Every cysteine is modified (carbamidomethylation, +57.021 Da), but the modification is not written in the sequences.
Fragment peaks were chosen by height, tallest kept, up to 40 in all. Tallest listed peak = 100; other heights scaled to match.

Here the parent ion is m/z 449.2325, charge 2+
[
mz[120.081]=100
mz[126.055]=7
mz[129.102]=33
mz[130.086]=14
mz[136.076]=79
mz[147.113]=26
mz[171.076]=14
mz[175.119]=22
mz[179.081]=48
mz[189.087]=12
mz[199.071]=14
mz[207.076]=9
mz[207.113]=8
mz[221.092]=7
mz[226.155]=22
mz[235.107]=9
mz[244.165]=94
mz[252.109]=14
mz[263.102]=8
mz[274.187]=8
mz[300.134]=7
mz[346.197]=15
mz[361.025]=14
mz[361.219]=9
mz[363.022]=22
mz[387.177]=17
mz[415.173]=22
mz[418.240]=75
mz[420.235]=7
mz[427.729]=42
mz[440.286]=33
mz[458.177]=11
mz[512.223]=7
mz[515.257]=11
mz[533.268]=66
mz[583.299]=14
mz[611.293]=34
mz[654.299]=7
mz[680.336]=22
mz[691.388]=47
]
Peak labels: 147.113 y1+; 244.165 y2+; 440.286 y4+; 691.388 y7+; 346.197 y7++; 207.076 b1+; 458.177 b4+; 654.299 b6+; 129.102 y1-H2O+; 130.086 y1-NH3+; 226.155 y2-H2O+; 179.081 a1+; 252.109 int(GGH); 136.076 imm(Y)
Best candidate: [+43.0058]-YGGHPVPK (85%); or another sequence or form (15%)
Modified residues: carbamylation on the N-terminus | Precursor mass error: -0.0 ppm | Bond coverage: 4 of 7 | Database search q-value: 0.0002 | Precursor neutral mass: 896.450 Da

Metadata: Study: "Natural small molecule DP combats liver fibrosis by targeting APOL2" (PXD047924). organism=Homo sapiens. Recorded for this sample: strain: LX-2; material: hepatic stellate cells (live-cell labeling); comparison: 10 µM DP-PT probe versus no-probe control. Protein cleavage by trypsin. Instrument = Q Exactive; fragmentation = HCD.